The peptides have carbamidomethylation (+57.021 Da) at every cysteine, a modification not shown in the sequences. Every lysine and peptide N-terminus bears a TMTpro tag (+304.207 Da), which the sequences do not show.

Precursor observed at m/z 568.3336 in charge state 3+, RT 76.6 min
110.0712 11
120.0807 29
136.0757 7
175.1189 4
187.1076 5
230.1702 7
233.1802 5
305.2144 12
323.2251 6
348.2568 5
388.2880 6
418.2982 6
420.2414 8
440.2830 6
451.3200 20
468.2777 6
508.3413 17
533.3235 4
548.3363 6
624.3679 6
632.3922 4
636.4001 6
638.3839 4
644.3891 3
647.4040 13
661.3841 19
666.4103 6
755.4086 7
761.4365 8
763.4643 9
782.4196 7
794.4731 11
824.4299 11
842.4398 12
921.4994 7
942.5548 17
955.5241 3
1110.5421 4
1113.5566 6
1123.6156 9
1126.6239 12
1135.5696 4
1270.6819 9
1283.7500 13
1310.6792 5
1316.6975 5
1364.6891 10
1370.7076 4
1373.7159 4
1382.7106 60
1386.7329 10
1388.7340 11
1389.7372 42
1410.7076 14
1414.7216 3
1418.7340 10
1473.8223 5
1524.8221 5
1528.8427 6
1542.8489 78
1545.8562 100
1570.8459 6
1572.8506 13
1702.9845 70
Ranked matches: not identified

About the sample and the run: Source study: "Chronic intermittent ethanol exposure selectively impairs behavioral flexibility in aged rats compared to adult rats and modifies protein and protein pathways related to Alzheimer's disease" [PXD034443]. The sample originates from Rattus norvegicus. Sample details: material: hippocampus; time: aged (70 weeks old at start); tmt mix: ethanol gavage and water gavage rats; fraction: 21. Digest: trypsin. Data acquired on Q Exactive HF.